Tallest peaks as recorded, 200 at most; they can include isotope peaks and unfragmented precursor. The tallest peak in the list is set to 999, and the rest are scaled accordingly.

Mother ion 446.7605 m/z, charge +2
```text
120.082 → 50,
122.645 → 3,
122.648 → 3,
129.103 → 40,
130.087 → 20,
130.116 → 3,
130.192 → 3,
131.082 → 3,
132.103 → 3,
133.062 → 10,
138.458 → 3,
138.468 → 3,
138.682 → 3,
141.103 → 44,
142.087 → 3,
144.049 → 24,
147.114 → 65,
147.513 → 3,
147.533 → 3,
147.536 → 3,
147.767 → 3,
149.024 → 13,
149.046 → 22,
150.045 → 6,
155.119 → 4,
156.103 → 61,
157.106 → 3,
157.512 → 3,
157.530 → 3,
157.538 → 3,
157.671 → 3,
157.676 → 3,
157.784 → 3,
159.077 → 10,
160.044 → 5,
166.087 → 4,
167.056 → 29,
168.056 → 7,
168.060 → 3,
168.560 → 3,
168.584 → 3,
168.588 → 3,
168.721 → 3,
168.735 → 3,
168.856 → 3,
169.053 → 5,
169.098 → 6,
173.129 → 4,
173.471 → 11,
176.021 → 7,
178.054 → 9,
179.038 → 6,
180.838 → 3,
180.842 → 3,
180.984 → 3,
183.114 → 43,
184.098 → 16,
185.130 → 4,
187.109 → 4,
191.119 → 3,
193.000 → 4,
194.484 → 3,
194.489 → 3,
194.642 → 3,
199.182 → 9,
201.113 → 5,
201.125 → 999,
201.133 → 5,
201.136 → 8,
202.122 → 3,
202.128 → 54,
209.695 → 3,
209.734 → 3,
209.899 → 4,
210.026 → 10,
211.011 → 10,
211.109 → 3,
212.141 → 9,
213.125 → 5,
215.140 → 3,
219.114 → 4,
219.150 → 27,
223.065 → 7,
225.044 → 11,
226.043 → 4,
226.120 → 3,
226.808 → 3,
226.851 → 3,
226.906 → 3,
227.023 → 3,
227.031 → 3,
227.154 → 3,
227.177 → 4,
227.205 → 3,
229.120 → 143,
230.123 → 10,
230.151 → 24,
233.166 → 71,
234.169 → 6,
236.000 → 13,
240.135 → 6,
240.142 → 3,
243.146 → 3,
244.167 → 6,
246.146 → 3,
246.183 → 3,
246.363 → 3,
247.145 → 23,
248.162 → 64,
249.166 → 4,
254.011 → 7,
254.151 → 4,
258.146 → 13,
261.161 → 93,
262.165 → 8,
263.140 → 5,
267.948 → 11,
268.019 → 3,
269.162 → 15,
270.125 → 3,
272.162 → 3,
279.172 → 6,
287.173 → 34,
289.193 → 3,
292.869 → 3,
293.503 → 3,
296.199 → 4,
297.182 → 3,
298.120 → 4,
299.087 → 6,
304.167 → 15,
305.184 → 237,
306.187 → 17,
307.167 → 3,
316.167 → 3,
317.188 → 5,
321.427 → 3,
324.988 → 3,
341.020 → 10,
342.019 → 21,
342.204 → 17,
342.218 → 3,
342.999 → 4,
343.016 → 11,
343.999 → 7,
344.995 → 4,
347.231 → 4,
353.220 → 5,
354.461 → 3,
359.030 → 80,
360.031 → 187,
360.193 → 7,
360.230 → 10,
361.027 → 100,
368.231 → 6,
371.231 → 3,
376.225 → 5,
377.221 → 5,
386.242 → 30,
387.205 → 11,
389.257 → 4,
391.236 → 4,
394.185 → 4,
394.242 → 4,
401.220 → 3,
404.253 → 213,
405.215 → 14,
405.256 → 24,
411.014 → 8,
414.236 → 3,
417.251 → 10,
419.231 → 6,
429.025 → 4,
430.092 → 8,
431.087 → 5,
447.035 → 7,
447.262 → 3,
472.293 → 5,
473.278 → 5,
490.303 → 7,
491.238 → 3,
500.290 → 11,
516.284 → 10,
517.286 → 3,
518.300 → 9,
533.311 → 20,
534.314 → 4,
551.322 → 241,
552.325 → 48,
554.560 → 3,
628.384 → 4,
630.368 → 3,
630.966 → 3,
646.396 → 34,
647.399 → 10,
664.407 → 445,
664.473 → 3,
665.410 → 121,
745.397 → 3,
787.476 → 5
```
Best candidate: DILFVGTK (near certain)
Chemical formula: C42H69N9O12; Calculated monoisotopic mass: 891.5066 Da; Precursor error: -0.1 ppm; Bonds covered: 6 of 7; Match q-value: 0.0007; Species: Kuenenia stuttgartiensis; Precursor neutral mass: 891.506 Da; Order not fixed by the main ion series: D1-I2
Peaks accounted for: 147.114 y1, 248.162 y2, 305.184 y3, 404.253 y4, 551.322 y5, 664.407 y6, 229.120 b2, 342.204 b3, 129.103 y1-H2O, 130.087 y1-NH3, 230.151 y2-H2O, 287.173 y3-H2O, 386.242 y4-H2O, 533.311 y5-H2O, 646.396 y6-H2O, 211.109 b2-H2O, 201.125 a2, 131.082 internal-GT-CO, 159.077 internal-GT, 199.182 internal-IL-CO, 219.150 internal-FV-CO, 227.177 internal-IL, 233.166 internal-LF-CO, 240.135 internal-VGT-H2O, 247.145 internal-FV, 258.146 internal-VGT, 261.161 internal-LF, 304.167 internal-FVG, 360.230 internal-LFV, 405.215 internal-FVGT, 417.251 internal-LFVG, 120.082 imm(F), 230.123 b2 13C, 234.169 internal-LF-CO 13C, 249.166 y2 13C, 262.165 internal-LF 13C, 306.187 y3 13C, 405.256 y4 13C, 534.314 y5-H2O 13C, 552.325 y5 13C, 647.399 y6-H2O 13C, 665.410 y6 13C

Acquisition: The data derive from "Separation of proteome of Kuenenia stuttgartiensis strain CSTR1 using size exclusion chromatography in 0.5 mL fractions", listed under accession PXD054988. The sample was taken from Candidatus Kuenenia stuttgartensis. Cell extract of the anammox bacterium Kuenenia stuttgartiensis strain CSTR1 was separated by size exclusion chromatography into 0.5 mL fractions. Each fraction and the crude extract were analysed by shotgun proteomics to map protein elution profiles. Sample conditions: run type: fraction series; strain: CSTR1; material: cell extract; extract: size exclusion fraction F4 (0.5 mL); fraction: F4. For digestion, trypsin was used. Which instrument and fragmentation? Orbitrap Fusion and HCD.